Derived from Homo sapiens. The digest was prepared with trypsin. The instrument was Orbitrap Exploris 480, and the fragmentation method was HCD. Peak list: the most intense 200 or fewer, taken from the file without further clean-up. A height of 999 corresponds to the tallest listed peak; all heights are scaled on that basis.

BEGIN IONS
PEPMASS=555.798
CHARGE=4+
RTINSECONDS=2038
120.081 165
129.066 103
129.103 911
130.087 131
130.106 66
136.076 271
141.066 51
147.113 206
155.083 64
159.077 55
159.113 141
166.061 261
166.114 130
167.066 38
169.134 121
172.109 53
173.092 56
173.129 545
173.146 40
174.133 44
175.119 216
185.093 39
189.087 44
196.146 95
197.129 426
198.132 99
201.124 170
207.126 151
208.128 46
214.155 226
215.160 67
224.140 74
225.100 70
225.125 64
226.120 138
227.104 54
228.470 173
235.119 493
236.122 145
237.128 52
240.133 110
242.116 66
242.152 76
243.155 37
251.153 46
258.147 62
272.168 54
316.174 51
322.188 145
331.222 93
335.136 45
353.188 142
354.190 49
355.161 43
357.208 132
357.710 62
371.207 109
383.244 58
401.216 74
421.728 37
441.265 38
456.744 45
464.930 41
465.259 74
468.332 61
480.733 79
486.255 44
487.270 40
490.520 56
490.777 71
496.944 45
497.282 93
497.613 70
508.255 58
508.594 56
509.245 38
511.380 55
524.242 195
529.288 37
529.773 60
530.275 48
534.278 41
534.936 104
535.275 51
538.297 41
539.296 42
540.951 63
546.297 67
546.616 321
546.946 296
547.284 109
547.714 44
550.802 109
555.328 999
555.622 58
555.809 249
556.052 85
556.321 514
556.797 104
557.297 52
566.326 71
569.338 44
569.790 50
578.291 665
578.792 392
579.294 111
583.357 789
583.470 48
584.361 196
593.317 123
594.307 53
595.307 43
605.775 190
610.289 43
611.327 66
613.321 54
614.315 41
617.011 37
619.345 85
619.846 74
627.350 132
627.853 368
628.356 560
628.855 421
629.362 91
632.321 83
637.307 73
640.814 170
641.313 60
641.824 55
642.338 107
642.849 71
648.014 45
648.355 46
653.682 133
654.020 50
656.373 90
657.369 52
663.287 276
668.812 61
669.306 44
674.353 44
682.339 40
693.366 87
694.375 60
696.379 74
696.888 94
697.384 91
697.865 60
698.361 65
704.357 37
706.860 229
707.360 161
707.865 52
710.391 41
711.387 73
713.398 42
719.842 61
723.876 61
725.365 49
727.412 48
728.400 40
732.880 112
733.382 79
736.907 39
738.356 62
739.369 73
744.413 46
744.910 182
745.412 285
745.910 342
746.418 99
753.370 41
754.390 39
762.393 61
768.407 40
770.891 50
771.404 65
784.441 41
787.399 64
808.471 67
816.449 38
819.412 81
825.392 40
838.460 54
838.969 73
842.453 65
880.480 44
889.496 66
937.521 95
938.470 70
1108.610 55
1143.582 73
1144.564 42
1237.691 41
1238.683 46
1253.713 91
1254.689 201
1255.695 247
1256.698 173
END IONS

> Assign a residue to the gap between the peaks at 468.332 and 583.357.
Spacing 115.025 -> aspartate (D), residue mass 115.027.

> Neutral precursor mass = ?
2219.163 Da, found by subtracting 1.00728 from the m/z and multiplying the difference by 4.

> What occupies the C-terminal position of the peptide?
Arginine, R.

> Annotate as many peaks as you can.
175.12 → y1
331.22 → y2
166.11 → y2^2+
713.40 → y6
357.21 → y6^2+
842.45 → y7
421.73 → y7^2+
486.26 → y8^2+
529.77 → y9^2+
578.29 → y10^2+
642.34 → y11^2+
706.86 → y12^2+
770.89 → y13^2+
819.41 → y14^2+
546.62 → y14^3+
468.33 → b4
583.36 → b5
808.47 → b7
937.52 → b8
754.39 → b13^2+
696.38 → y6-NH3
697.87 → y12-H2O^2+
698.36 → y12-NH3^2+
120.08 → b2-NH3^2+
566.33 → b5-NH3
355.16 → int. PQE
539.30 → int. PLGDR
357.71 → y6^2+ isotope
530.28 → y9^2+ isotope
546.95 → y14^3+ isotope
547.28 → y14^3+ 2nd isotope
578.79 → y10^2+ isotope
579.29 → y10^2+ 2nd isotope
584.36 → b5 isotope
707.36 → y12^2+ isotope
707.87 → y12^2+ 2nd isotope

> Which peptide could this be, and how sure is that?
RVVIDPQEKPSEEPLGDRR
P(correct): 0.99
Not ruled out: none in contention

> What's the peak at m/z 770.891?
That's y13^2+ at m/z 770.891, in other words the last 13 residues (QEKPSEEPLGDRR), charge 2+.

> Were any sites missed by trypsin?
2, C-terminal to R1 and R18.